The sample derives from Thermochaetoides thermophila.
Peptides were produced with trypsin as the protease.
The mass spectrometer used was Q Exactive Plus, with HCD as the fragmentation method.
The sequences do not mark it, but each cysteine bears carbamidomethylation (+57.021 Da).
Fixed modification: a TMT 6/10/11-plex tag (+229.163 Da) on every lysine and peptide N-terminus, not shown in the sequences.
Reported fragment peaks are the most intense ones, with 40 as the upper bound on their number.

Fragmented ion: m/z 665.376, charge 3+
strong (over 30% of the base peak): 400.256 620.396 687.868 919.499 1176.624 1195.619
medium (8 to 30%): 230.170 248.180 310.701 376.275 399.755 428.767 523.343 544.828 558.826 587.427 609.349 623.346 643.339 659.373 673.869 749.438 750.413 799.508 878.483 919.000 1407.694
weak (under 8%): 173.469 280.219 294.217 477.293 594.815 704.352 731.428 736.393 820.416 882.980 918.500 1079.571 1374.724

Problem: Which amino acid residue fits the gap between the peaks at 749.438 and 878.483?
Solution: gap=129.045; residue=glutamate (E); residue mass=129.043

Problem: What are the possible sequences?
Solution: KPDGPYEEPFK 0.99

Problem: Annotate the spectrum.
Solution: 230.170 is cleaved tag; 294.217 is b1++; 310.701 is y3++; 376.275 is y1; 400.256 is b3++; 428.767 is b4++; 477.293 is b5++; 523.343 is y2; 558.826 is b6++; 587.427 is b1; 620.396 is y3; 623.346 is b7++; 659.373 is precursor-H2O+++; 687.868 is b8++; 704.352 is y10++; 731.428 is y4-H2O; 736.393 is b9++; 749.438 is y4; 799.508 is b3; 878.483 is y5; 1195.619 is y8; 1374.724 is b8; 1407.694 is y10